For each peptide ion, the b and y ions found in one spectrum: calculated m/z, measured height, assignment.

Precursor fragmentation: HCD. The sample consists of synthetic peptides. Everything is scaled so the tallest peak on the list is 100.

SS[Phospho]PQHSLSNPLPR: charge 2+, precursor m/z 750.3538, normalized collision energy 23
272.172 32 y2
482.309 24 y4
510.783 14 y9 2+
596.352 9 y5
617.208 14 b5
623.339 100 y11 2+
683.383 21 y6
796.468 15 y7
883.500 28 y8
1018.399 10 b9
1020.559 20 y9
1148.617 27 y10
1228.536 9 b11

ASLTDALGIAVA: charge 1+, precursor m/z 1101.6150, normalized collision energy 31
189.123 5 y2
272.160 8 b3
373.208 20 b4
488.235 42 b5
559.272 54 b6
672.356 31 b7
729.378 100 b8
842.462 38 b9
913.499 19 b10
1012.567 4 b11

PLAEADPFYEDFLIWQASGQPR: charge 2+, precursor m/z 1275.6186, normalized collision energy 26
175.119 2 y1
211.144 11 b2
272.172 18 y2
282.181 14 b3
400.230 3 y3
411.224 17 b4
457.252 8 y4
482.261 17 b5
544.284 12 y5
597.288 100 b6
615.321 21 y6
694.341 1 b7
743.379 25 y7
841.409 10 b8
929.459 58 y8
977.478 9 y16 2+
1004.472 9 b9
1034.992 1 y17 2+
1042.543 24 y9
1133.515 8 b10
1155.627 12 y10
1170.550 3 y20 2+
1248.542 6 b11
1302.695 11 y11
1395.610 4 b12
1417.722 15 y12
1508.694 11 b13
1546.765 16 y13
1621.778 12 b14
1709.828 8 y14
1807.858 3 b15
1856.897 1 y15
1953.949 38 y16

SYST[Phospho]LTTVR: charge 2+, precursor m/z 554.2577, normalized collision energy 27
175.119 22 y1
251.103 58 b2
274.187 9 y2
338.135 19 b3
375.235 26 y3
429.210 11 y7 2+
476.283 100 y4
510.742 15 y8 2+
589.367 37 y5
857.413 75 y7

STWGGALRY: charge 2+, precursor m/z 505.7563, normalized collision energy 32
182.081 5 y1
189.087 10 b2
338.182 2 y2
411.716 2 y7 2+
451.266 5 y3
522.303 6 y4
579.325 23 y5
636.346 100 y6
822.426 48 y7

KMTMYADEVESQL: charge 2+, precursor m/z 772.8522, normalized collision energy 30
132.102 16 y1
260.160 40 y2
347.193 32 y3
361.190 8 b3
421.183 5 b7 2+
476.235 7 y4
485.704 18 b8 2+
492.231 21 b4
535.238 9 b9 2+
575.304 5 y5
599.760 7 b10 2+
655.294 31 b5
726.331 31 b6
841.358 35 b7
970.401 100 b8
1069.469 86 b9
1198.512 55 b10
1285.562 19 y11
1413.603 3 b12

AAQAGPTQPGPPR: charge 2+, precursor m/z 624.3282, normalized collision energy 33
143.081 19 b2
175.119 2 y1
271.140 60 b3
272.172 2 y2
342.177 16 b4
369.224 10 y3
399.199 9 b5
425.233 8 y8 2+
426.246 6 y4
453.743 4 y9 2+
489.262 3 y10 2+
523.299 92 y5
553.291 4 y11 2+
597.299 2 b7
651.357 7 y6
725.358 3 b8
752.405 4 y7
849.458 73 y8
906.479 100 y9
977.516 65 y10
1105.575 3 y11